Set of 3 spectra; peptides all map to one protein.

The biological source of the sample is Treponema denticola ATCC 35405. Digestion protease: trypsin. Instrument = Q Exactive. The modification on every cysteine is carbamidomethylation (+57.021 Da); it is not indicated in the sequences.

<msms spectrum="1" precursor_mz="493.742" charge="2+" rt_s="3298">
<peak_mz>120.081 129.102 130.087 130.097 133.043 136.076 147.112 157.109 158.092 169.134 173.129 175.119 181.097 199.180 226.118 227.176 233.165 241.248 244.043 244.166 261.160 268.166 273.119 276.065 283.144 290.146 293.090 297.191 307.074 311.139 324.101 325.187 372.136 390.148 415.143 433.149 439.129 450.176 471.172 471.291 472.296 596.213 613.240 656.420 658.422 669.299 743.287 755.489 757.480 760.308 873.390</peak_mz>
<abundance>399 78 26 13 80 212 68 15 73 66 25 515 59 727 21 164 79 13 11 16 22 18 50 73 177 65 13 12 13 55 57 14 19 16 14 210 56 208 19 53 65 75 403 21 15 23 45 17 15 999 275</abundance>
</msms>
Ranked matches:
1) ILFYCDR (99%)
Labelled peaks: y(1) (175.119); y(2) (290.146); y(3) (450.176); y(4) (613.240); y(5) (760.308); y(6) (873.390); b(2) (227.176); y(1)-H2O (157.109); y(1)-NH3 (158.092); y(2)-NH3 (273.119); y(3)-NH3 (433.149); y(4)-NH3 (596.213); y(5)-NH3 (743.287); a(2) (199.180); int(LF-CO) (233.165); int(LF) (261.160); int(CD) (276.065); int(FY-CO) (283.144); int(FY) (311.139); int(YC) (324.101); int(YCD) (439.129); int(FYC) (471.172); immonium F (120.081); immonium C(cam) (133.043); immonium Y (136.076)

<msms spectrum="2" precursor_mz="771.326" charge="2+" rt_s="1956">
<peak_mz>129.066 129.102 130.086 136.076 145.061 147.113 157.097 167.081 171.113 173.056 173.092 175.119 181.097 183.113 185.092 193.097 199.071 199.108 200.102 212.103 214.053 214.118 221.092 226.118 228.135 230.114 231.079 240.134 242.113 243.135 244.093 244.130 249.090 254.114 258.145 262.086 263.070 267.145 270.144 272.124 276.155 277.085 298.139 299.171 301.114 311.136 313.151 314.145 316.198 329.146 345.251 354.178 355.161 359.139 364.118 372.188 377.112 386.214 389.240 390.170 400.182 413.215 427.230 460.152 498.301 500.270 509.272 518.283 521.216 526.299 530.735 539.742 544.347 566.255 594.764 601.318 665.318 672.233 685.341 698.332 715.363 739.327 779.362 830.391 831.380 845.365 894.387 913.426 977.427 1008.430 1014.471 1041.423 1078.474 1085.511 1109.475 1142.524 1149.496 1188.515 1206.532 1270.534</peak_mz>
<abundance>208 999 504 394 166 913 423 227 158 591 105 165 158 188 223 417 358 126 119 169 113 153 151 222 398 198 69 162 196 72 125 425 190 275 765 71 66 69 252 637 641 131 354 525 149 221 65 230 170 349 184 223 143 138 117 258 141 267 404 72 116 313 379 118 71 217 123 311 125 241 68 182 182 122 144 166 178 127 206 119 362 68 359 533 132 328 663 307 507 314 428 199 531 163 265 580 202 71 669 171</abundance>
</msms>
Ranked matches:
1) DGVGATM(ox)DNM(ox)ELEK (99%)
Labelled peaks: y(1) (147.113); y(2) (276.155); y(3) (389.240); y(4) (518.283); y(5) (665.318); y(6) (779.362); y(7) (894.387); y(8) (1041.423); y(8)²⁺ (521.216); y(11) (1270.534); b(2) (173.056); b(3) (272.124); b(4) (329.146); b(5) (400.182); y(1)-H2O (129.102); y(1)-NH3 (130.086); y(2)-H2O (258.145); y(4)-H2O (500.270); y(5)-CH4SO (601.318); y(6)-CH4SO (715.363); y(7)-CH4SO (830.391); y(8)-CH4SO (977.427); y(9)-CH4SO (1078.474); y(11)-CH4SO (1206.532); b(3)-H2O (254.114); b(4)-H2O (311.136); a(2) (145.061); a(3) (244.130); a(5) (372.188); precursor-CH4SO²⁺ (739.327); int(GAT-H2O) (212.103); int(GVG) (214.118); int(VGA) (228.135); int(GAT) (230.114); int(TM(ox)D) (364.118); int(M(ox)DN) (377.112); int(M(ox)EL) (390.170)

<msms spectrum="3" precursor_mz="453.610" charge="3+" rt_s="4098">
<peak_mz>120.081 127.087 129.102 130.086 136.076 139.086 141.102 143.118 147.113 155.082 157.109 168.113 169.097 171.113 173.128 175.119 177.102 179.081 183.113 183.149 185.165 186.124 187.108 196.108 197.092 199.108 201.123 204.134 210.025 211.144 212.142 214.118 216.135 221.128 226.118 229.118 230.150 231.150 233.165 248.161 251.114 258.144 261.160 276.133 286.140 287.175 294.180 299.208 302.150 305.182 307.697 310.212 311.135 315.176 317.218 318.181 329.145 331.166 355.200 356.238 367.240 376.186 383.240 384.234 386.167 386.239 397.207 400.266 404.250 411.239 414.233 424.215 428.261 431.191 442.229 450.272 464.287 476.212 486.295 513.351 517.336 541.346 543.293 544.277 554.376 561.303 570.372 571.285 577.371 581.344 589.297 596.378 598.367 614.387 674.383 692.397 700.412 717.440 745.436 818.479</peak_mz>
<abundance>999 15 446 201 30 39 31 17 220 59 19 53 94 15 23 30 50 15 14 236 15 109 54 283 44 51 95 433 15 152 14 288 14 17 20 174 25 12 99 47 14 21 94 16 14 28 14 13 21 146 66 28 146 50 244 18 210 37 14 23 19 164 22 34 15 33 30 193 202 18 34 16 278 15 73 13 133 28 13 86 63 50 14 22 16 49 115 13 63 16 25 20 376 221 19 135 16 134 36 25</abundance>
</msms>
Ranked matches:
1) RGTLIGFPIVGTK (99%)
Labelled peaks: y(1) (147.113); y(2) (248.161); y(3) (305.182); y(4) (404.250); y(5) (517.336); y(6) (614.387); y(6)²⁺ (307.697); y(8) (818.479); b(3) (315.176); b(4) (428.261); b(5) (541.346); b(6) (598.367); b(7) (745.436); y(1)-H2O (129.102); y(1)-NH3 (130.086); y(2)-H2O (230.150); y(4)-H2O (386.239); y(6)-H2O (596.378); b(4)-NH3 (411.239); b(6)-NH3 (581.344); a(4) (400.266); a(5) (513.351); a(6) (570.372); a(7) (717.440); int(VGT) (258.144); int(GFP) (302.150); int(PIV) (310.212); int(IGF) (318.181); immonium F (120.081)

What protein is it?
Elongation factor G 2 (fusA2, Q73NV3).

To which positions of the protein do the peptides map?
ILFYCDR (28-34), DGVGATMDNMELEK (45-58), RGTLIGFPIVGTK (547-559).

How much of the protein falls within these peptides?
A total of 34 of 695 residues (5%).